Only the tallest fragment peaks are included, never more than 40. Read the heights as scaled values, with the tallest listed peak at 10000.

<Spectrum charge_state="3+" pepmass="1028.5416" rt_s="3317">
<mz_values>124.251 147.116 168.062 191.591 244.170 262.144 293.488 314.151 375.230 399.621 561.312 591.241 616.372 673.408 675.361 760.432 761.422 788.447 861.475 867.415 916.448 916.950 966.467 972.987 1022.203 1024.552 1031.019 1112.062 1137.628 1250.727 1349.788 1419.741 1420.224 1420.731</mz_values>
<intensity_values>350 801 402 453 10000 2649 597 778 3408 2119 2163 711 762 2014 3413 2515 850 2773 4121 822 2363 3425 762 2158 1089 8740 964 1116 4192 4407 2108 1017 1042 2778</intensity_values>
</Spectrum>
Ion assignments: 147.116 -> y1 +K, 244.170 -> y2 +P, 616.372 -> y6, 760.432 -> y8 +SG, 861.475 -> y9 +T, 1024.552 -> y10 +Y, 1137.628 -> b11, 1112.062 -> b19 2+, 1420.731 -> b26 2+, 1031.019 -> y18-NH3 2+
Best candidate: [Carbamyl]-APLAQIPSKGMDDRLFYIYTSGTTGLPK
P(correct): 60%
Next best: none close

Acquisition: Taxonomy: Homo sapiens. Fragmentation used: HCD.